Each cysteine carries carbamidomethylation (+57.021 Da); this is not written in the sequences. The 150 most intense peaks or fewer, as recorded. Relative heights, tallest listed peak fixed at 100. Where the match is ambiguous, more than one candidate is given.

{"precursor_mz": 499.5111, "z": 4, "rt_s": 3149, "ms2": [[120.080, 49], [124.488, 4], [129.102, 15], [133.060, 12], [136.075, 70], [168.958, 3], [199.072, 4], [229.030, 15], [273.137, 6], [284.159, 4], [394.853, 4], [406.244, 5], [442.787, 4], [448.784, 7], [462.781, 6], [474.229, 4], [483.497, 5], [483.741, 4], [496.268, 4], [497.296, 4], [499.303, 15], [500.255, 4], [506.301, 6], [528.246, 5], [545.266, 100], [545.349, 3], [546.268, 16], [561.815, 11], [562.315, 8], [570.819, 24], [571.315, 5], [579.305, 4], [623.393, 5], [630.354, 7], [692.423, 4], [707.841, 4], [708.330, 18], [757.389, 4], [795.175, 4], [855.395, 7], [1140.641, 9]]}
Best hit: KRIPQSTLSEFYPRDSA
Confidence: fairly high
Chemical formula: C88H139N25O28; Theoretical neutral mass: 1994.0221 Da; Cleavages seen: 7 of 16; Organism: Homo sapiens; Order not shown by the fragments: K1-Q5, S6-T7, P13-A17
Peaks accounted for: y5 at 545.266, y5++ at 273.137, y6 at 708.330, y7 at 855.395, b5 at 623.393, b7++ at 406.244, b8++ at 462.781, b9++ at 506.301, b10 at 1140.641, b10++ at 570.819, y5-NH3 at 528.246, b6-H2O at 692.423, b9-H2O++ at 497.296, b10-H2O++ at 561.815, immonium F at 120.080, immonium Y at 136.075, y5 M+1 at 546.268, b10-H2O++ M+1 at 562.315, b10++ M+1 at 571.315

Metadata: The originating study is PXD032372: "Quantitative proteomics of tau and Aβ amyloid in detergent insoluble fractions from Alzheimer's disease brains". The sample material stems from Homo sapiens. For digestion, Lys-N was used. Recorded with HCD fragmentation (instrument: Orbitrap Eclipse).